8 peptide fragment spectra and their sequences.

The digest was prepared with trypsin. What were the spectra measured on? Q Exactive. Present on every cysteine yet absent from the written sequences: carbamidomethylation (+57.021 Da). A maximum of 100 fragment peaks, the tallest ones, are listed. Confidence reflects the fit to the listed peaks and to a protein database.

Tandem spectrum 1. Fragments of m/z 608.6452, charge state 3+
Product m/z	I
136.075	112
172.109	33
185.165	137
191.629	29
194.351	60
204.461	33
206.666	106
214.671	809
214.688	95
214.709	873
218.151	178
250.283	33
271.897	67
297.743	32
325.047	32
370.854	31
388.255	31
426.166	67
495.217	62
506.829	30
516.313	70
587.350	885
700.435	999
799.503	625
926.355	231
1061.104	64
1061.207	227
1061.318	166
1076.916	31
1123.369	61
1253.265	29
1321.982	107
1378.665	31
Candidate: MNETYTEGVVLAQGLAK, 90%
Mass error: +0.1 ppm; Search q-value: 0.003
Ions assigned: [(136.08, "imm Y"), (218.15, "y2"), (388.26, "y4"), (516.31, "y5"), (587.35, "y6"), (700.44, "y7"), (799.50, "y8"), (926.36, "b8")]

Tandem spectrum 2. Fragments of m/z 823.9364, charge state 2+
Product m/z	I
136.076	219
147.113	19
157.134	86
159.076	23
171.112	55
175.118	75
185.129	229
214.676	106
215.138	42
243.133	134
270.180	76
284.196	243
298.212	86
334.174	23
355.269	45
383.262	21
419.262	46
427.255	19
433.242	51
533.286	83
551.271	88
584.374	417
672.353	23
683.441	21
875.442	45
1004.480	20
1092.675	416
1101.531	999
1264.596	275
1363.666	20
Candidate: LGIVYPELNDMQVR, 99%
Mass error: +5.1 ppm; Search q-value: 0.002
Ions assigned: [(136.08, "imm Y"), (171.11, "b2"), (175.12, "y1"), (215.14, "internal EL-CO"), (243.13, "internal EL"), (270.18, "internal GIV"), (284.20, "b3"), (355.27, "a4"), (383.26, "b4"), (433.24, "internal GIVY"), (533.29, "y4"), (551.27, "y9++"), (875.44, "y7"), (1004.48, "y8"), (1101.53, "y9"), (1264.60, "y10"), (1363.67, "y11")]

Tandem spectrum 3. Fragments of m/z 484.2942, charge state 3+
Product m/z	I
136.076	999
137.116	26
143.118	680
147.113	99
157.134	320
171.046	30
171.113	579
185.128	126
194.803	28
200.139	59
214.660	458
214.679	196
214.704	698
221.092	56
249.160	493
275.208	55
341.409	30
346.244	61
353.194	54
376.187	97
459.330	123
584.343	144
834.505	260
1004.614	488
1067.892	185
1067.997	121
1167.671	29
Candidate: VALYGIDFLIAKK, 99%
Mass error: +0.8 ppm; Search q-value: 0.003
Ions assigned: [(136.08, "imm Y"), (143.12, "a2"), (147.11, "y1"), (157.13, "internal AL-CO"), (171.11, "b2"), (185.13, "internal AL"), (200.14, "internal AK"), (221.09, "internal YG"), (275.21, "y2"), (346.24, "y3"), (376.19, "internal IDF"), (459.33, "y4"), (584.34, "y10++"), (834.51, "y7"), (1004.61, "y9"), (1167.67, "y10")]

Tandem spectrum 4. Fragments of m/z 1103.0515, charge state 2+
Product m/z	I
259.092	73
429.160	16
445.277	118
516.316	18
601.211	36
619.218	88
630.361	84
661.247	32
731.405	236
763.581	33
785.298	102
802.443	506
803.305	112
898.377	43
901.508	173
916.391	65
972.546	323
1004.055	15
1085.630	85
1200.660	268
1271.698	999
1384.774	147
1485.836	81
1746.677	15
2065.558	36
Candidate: SGETEDTTIADLAVATNAGQIK, 99%
Mass error: +3.5 ppm; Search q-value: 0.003
Ions assigned: [(445.28, "y4"), (516.32, "y5"), (601.21, "b6-H2O"), (619.22, "b6"), (630.36, "y6"), (731.41, "y7"), (802.44, "y8"), (803.31, "b8-H2O"), (901.51, "y9"), (916.39, "b9-H2O"), (972.55, "y10"), (1085.63, "y11"), (1200.66, "y12"), (1271.70, "y13"), (1384.77, "y14"), (1485.84, "y15")]

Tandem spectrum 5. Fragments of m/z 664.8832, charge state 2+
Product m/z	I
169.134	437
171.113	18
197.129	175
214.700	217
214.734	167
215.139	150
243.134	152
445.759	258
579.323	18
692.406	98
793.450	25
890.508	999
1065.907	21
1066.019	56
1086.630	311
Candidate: IEPVPTLSFAVR, 90%
Mass error: +1.4 ppm; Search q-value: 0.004
Ions assigned: [(169.13, "internal PV-CO"), (171.11, "internal AV"), (197.13, "internal PV"), (215.14, "a2"), (243.13, "b2"), (445.76, "y8++"), (579.32, "y5"), (692.41, "y6"), (793.45, "y7"), (890.51, "y8"), (1086.63, "y10")]

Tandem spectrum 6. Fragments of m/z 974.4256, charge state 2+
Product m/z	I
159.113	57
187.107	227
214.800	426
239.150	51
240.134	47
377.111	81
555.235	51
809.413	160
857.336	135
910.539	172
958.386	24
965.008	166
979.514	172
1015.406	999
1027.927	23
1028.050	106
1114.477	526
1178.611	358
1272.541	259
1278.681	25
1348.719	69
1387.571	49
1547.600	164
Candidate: SVLTCDSAVGTCAACYGR, 99%
Mass error: +4.2 ppm; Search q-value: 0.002
Ions assigned: [(159.11, "a2"), (187.11, "b2"), (377.11, "internal TCD"), (555.24, "y4"), (857.34, "y7"), (958.39, "y8"), (1015.41, "y9"), (1114.48, "y10"), (1272.54, "y12"), (1387.57, "y13"), (1547.60, "y14")]

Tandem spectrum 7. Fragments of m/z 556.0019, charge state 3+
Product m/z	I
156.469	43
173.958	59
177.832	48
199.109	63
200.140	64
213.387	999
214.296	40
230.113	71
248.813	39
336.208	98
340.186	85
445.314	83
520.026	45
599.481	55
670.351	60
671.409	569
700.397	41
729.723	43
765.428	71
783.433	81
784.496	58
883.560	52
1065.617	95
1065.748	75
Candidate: TGAAQAVALVLPELKGK, 90%
Mass error: +0.8 ppm; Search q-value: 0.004
Ions assigned: [(230.11, "b3"), (336.21, "y6++"), (340.19, "internal LPE"), (445.31, "y4"), (670.35, "b8"), (671.41, "y6"), (765.43, "b9-H2O"), (783.43, "b9"), (784.50, "y7"), (883.56, "y8")]

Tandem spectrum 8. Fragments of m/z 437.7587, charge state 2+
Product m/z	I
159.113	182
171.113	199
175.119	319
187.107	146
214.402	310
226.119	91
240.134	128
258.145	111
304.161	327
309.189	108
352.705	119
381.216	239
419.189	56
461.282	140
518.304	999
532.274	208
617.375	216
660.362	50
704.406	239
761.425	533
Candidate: LGSVGSAKR, 95%
Mass error: -0.4 ppm; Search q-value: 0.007
Ions assigned: [(159.11, "internal SV-CO"), (171.11, "b2"), (175.12, "y1"), (187.11, "internal SV"), (240.13, "b3-H2O"), (258.15, "b3"), (309.19, "y6++"), (352.71, "y7++"), (381.22, "y8++"), (461.28, "y4"), (518.30, "y5"), (617.38, "y6"), (704.41, "y7"), (761.43, "y8")]